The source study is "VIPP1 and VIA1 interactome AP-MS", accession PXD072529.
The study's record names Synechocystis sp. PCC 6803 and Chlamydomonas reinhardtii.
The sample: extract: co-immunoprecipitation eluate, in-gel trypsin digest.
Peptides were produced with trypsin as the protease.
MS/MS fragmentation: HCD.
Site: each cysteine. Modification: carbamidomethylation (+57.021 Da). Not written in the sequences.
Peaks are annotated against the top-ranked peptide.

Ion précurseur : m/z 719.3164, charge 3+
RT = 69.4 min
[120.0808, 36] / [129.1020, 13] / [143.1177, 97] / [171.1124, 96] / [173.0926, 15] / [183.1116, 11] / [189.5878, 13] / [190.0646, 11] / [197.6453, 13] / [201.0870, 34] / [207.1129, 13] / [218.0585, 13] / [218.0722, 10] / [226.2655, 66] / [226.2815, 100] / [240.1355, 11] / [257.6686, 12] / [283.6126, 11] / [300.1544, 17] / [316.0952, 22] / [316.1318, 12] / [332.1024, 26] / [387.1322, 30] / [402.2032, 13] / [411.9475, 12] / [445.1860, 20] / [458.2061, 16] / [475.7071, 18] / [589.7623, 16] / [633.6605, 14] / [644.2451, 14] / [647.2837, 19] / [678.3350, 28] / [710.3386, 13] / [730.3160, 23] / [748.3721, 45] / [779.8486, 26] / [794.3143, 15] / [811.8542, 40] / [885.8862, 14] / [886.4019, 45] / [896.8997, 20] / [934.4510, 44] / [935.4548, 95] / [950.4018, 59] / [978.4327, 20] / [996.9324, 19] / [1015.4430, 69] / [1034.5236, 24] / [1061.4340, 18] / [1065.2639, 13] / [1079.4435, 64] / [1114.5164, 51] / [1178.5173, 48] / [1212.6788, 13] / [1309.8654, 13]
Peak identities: 143.1177 a2+ | 171.1124 b2+ | 1015.4430 y9-CH4SO+ | 1079.4435 y9+ | 950.4018 y8+ | 1114.5164 y10-CH4SO+ | 1178.5173 y10+ | 886.4019 y8-CH4SO+ | 811.8542 y14++ | 120.0808 immonium F | 779.8486 y14-CH4SO++ | 332.1024 internal GCN | 730.3160 y6-CH4SO+ | 978.4327 b9+ | 445.1860 internal GCNL | 647.2837 y5+ | 475.7071 y8++ | 1061.4340 y9-H2O+ | 300.1544 b3+ | 589.7623 y10++ | 794.3143 y6+ | 129.1020 y1-H2O+
Possible sequences:
#1 VAESFGCNLVEGVM[+15.9949]SHEM[+15.9949]K, 90%
Modified residues: oxidation on M14 and oxidation on M18
Elemental formula: C89H142N24O32S3
Precursor mass error: -5.1 ppm
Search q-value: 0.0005
Organism: Chlamydomonas reinhardtii
Residues whose order the peaks leave open: V1-A2, S4-F5, G6-L9, G12-V13, S15-K19